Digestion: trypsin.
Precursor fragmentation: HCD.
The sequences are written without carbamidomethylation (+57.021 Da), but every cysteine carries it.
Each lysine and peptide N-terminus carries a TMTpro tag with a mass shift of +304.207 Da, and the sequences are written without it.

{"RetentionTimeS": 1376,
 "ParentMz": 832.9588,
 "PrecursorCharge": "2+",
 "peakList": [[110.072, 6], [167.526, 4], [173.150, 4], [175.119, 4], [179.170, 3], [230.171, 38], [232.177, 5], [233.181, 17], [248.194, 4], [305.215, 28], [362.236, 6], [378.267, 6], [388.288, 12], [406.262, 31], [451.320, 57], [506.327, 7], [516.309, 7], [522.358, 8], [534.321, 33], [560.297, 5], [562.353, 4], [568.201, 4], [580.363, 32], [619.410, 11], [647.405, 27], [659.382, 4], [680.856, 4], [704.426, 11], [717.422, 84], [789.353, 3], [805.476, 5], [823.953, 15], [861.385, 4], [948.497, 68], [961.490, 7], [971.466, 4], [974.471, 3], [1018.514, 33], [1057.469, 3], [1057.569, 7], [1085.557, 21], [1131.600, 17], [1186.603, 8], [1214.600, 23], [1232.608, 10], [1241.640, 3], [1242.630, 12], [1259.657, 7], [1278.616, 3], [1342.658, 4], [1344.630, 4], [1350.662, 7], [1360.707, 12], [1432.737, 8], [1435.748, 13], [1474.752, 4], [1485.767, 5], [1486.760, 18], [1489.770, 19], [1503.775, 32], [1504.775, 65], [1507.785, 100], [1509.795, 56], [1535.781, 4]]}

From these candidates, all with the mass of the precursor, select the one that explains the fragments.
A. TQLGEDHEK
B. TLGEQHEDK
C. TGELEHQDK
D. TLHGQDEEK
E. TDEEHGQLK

The answer is A, TQLGEDHEK. b and y ions matched to peaks: 14 for A, 4 for B, 4 for C, 6 for D and 4 for E.

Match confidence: 99%
Peak assignments: 110.07 Imm-H, 305.22 tag ion, 378.27 a1, 406.26 b1, 451.32 y1, 506.33 a2, 516.31 b2-H2O, 534.32 b2, 562.35 y2-H2O, 580.36 y2, 619.41 a3, 647.41 b3, 704.43 b4, 717.42 y3, 823.95 precursor-H2O^2+, 948.50 b6, 961.49 y5, 1018.51 y6, 1085.56 b7, 1131.60 y7, 1186.60 a8, 1214.60 b8, 1241.64 y8-H2O, 1242.63 y8-NH3, 1259.66 y8